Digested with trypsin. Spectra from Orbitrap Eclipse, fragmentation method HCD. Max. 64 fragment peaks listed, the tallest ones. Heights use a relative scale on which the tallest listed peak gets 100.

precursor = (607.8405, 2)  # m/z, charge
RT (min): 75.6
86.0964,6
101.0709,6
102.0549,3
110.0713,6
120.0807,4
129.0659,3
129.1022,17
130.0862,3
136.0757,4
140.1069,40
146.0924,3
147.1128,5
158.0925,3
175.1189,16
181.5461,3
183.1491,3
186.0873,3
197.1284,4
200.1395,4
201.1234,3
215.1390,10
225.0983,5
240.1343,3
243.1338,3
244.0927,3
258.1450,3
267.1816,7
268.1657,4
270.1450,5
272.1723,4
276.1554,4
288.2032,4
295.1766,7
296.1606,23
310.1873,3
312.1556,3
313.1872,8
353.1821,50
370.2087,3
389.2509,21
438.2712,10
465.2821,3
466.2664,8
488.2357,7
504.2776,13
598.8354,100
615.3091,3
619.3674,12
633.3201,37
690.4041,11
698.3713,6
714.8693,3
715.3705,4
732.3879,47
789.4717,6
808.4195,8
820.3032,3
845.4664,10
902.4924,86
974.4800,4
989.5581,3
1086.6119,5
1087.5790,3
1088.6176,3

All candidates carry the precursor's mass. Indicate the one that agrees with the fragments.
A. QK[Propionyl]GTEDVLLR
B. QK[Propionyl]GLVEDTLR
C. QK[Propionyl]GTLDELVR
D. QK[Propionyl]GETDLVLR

QK[Propionyl]GLVEDTLR, option B. For the b and y ions, the match counts are 7 for A, 11 for B, 6 for C and 7 for D.

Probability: 90%
Peak annotations: prec-H2O++ 598.8354, y8+ 902.4924, b3-NH3+ 353.1821, y6+ 732.3879, y5+ 633.3201, b2-NH3+ 296.1606, y3+ 389.2509, y1+ 175.1189, y4+ 504.2776, y7+ 845.4664, TL internal 215.1390, b2+ 313.1872, b7-H2O+ 808.4195, b4-NH3+ 466.2664, b2-H2O+ 295.1766, a1+ 101.0709, imm L/I 86.0964, y9+ 1086.6119, TL-H2O internal 197.1284, y2+ 288.2032, y1-NH3+ 158.0925, b4-H2O+ 465.2821, b3+ 370.2087, y5-H2O+ 615.3091, imm E 102.0549